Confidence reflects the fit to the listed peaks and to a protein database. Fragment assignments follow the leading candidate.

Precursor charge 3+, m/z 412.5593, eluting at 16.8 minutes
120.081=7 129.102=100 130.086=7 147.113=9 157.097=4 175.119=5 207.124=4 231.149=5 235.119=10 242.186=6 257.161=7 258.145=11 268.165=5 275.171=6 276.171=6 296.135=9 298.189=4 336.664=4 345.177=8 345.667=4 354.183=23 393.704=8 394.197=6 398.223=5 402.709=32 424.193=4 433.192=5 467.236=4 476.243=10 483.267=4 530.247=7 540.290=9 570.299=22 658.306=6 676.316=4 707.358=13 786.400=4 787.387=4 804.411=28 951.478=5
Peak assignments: 147.11 (y1+ +K); 275.17 (y2+ +Q); 483.27 (y4+ +AH); 570.30 (y5+ +S); 707.36 (y6+ +H); 354.18 (y6++); 804.41 (y7+ +P); 402.71 (y7++); 951.48 (y8+ +F); 476.24 (y8++); 540.29 (y9++ +K); 157.10 (b1+ +(carb)-L); 130.09 (y1-NH3+); 257.16 (y2-H2O+); 258.15 (y2-NH3+); 345.18 (y6-H2O++); 345.67 (y6-NH3++); 786.40 (y7-H2O+); 787.39 (y7-NH3+); 393.70 (y7-H2O++); 394.20 (y7-NH3++); 467.24 (y8-H2O++); 268.17 (b2-NH3+); 129.10 (a1+); 207.12 (internal PH-CO); 235.12 (internal PH); 276.17 (internal KF); 296.14 (internal HSA); 424.19 (internal SAHQ); 433.19 (internal HSAH); 530.25 (internal PHSAH); 658.31 (internal PHSAHQ); 120.08 (imm(F))
Top hit: (carb)-LKFPHSAHQK, 0.99
Modified residues: carbamylation on the N-terminus
Formula: C56H86N18O14
Calculated mass: 1234.6571 Da
Precursor mass error: -0.8 ppm
Intensity explained: 92%
Backbone bonds with an ion: 8 of 9
Source protein: Large ribosomal subunit protein eL14 (RPL14, P50914)

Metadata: The origin of the sample is Homo sapiens. MS/MS fragmentation: HCD.